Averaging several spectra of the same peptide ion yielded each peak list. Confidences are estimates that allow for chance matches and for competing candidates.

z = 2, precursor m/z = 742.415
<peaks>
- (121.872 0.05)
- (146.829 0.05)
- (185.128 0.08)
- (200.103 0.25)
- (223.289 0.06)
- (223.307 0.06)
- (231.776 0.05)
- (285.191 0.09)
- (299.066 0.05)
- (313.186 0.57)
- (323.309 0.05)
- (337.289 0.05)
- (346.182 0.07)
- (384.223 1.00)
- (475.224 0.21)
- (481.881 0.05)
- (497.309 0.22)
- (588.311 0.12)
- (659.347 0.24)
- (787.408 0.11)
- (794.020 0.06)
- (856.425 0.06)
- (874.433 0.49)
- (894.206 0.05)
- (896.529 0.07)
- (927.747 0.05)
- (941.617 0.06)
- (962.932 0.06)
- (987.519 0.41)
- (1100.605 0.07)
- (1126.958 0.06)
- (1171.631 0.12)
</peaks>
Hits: {"[Carbamyl]-GVIALLSQALENGR": 0.99}
Calculated monoisotopic mass: 1482.8154 Da
Explained intensity: 84%
Backbone bonds with an ion: 10 of 13
Protein: HTH-type transcriptional repressor NemR (nemR, P67430)
Protein positions: 132-145
Species: Escherichia coli
Peak assignments:
m/z 185.128: internal-IA
m/z 200.103: b2
m/z 285.191: a3
m/z 313.186: b3
m/z 346.182: y3
m/z 384.223: b4
m/z 475.224: y4
m/z 497.309: b5
m/z 588.311: y5
m/z 659.347: y6
m/z 787.408: y7
m/z 856.425: y8-H2O
m/z 874.433: y8
m/z 896.529: b9
m/z 987.519: y9
m/z 1100.605: y10
m/z 1171.631: y11

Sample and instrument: Taxon: Escherichia coli. The experiment used HCD for fragmentation.